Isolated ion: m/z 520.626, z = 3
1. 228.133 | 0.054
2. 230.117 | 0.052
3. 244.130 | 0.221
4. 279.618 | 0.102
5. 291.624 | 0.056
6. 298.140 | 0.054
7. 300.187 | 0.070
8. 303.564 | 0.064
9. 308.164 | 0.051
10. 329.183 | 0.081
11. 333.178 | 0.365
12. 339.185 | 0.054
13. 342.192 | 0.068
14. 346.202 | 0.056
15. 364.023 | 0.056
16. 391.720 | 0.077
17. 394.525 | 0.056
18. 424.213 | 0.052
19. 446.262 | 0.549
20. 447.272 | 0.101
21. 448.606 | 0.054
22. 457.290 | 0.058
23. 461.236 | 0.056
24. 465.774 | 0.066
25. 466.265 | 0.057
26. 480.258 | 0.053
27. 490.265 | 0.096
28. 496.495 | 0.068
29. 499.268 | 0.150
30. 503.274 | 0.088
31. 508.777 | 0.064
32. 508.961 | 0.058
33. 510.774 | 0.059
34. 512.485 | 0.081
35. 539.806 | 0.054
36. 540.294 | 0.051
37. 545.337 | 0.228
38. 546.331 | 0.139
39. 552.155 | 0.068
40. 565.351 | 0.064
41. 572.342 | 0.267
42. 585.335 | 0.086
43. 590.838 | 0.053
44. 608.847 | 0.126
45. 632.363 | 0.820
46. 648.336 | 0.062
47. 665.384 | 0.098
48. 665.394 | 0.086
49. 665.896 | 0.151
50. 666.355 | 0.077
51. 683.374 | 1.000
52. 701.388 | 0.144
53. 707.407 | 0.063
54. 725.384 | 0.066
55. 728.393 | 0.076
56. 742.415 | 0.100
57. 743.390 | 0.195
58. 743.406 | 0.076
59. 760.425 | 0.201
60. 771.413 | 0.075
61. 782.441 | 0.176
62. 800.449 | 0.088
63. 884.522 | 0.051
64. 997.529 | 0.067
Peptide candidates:
1) ETLKTQVQSVIDKA - very strong, 99%
Elemental formula: C67H118N18O24 | Bonds covered: 8 of 13 | Protein: Apolipoprotein A-I (Apoa1, Q00623) | Location: 244-257 | Taxon: Mus musculus | Observed mass: 1558.856 Da
Fragment matches:
228.133 → b4-NH3++
230.117 → internal TQ
244.130 → internal DK
329.183 → internal TQV
333.178 → y3
342.192 → b6-H2O++
391.720 → b7-H2O++
446.262 → y4
499.268 → b9-H2O++
545.337 → y5
608.847 → y11++
632.363 → y6
665.394 → y12++
683.374 → b6-H2O
701.388 → b6
707.407 → y13-NH3++
742.415 → y7-H2O
743.390 → y7-NH3
760.425 → y7
782.441 → b7-H2O
800.449 → b7
997.529 → b9-H2O

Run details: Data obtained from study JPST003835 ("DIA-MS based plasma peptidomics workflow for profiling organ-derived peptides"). The sample was taken from Mus musculus. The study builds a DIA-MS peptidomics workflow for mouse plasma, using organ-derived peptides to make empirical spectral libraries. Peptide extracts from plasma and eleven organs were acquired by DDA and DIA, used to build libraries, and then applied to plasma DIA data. The sample: material: plasma; extract: endogenous peptide extract. No protease digestion was performed before the peptides were measured. Spectra were acquired on timsTOF HT.